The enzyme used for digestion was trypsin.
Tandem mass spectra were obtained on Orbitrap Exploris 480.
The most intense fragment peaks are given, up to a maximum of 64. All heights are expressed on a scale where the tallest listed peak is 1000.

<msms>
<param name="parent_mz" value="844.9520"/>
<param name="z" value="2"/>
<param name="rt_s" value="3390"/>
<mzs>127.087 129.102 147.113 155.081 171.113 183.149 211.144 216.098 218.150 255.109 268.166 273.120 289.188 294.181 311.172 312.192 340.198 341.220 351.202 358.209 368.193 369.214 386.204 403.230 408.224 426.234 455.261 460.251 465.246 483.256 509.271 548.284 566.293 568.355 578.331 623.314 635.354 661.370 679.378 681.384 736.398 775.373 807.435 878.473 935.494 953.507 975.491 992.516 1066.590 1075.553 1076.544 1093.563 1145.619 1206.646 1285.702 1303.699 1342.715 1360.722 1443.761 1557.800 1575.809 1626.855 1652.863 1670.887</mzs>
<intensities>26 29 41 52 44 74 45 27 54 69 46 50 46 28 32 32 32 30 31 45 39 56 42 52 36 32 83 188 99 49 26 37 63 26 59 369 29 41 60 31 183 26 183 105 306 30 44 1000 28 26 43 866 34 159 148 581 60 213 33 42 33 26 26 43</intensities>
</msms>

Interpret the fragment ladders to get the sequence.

Precursor neutral mass is 1687.889 Da (m/z 844.9520, charge state 2+).

Start at 19.018 (water plus a proton) and follow the y series from the C-terminus:
y1 147.113: +128.095 = K
y2 218.150: +71.037 = A
y3 289.188: +71.038 = A
y4 403.230: +114.042 = N
y5 460.251: +57.021 = G
y6 623.314: +163.063 = Y
y7 736.398: +113.084 = L/I
y8 807.435: +71.037 = A
y9 878.473: +71.038 = A
y10 935.494: +57.021 = G
y11 992.516: +57.022 = G
y12 1093.563: +101.047 = T
y13 1206.646: +113.083 = L/I
y14 1303.699: +97.053 = P
y15 1360.722: +57.023 = G
y 1575.809: +215.087 = a gap that could be N + T, or Q + S
Taking the last y ion from MH+ leaves 113.09 = L/I

Beginning at a proton (1.007), read the b ions from the N-terminus:
b2 171.113: +170.106 = a gap that could be A + V, or G + L/I
b 386.204: +215.091 = a gap that could be N + T, or Q + S
b 483.256: +97.052 = P
b 953.507: +470.251 = a stretch that the mass alone does not identify
b 1066.590: +113.083 = L/I

Joining the ladders at b 171.113 and y 1575.809: 57.02 = G
Joining the ladders at b 171.113 and y 1360.722: 158.07 = a gap that could be A + S, or G + T

Reading, N- to C-terminus: LG(158.07 Da)GPLTGGAALYGNAAK (unresolved stretches are given as masses). Read L as L or I.

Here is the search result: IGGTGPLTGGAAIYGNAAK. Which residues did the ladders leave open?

158.07 Da is GT, whose residues add up to 158.069.
Peptide mass: 1687.889 Da (calculated).

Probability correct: 0.99
What each peak is: 127.087: internal GP-CO, 129.102: y1-H2O, 147.113: y1, 155.081: internal GP, 171.113: b2, 183.149: internal PL-CO, 211.144: internal PL, 216.098: internal GGT, 218.150: y2, 268.166: internal GPL, 273.120: internal GGTG, 289.188: y3, 294.181: internal PLT-H2O, 311.172: b4-H2O, 312.192: internal PLT, 358.209: a5, 368.193: b5-H2O, 369.214: internal TGPL, 386.204: b5, 403.230: y4, 426.234: internal PLTGG, 455.261: a6, 460.251: y5, 465.246: b6-H2O, 483.256: b6, 578.331: b7-H2O, 623.314: y6, 679.378: b8-H2O, 736.398: y7, 807.435: y8, 878.473: y9, 935.494: y10, 953.507: b12, 975.491: y11-NH3, 992.516: y11, 1066.590: b13, 1075.553: y12-H2O, 1076.544: y12-NH3, 1093.563: y12, 1206.646: y13, 1303.699: y14, 1342.715: y15-H2O, 1360.722: y15, 1443.761: y16-H2O, 1557.800: y18-H2O, 1575.809: y18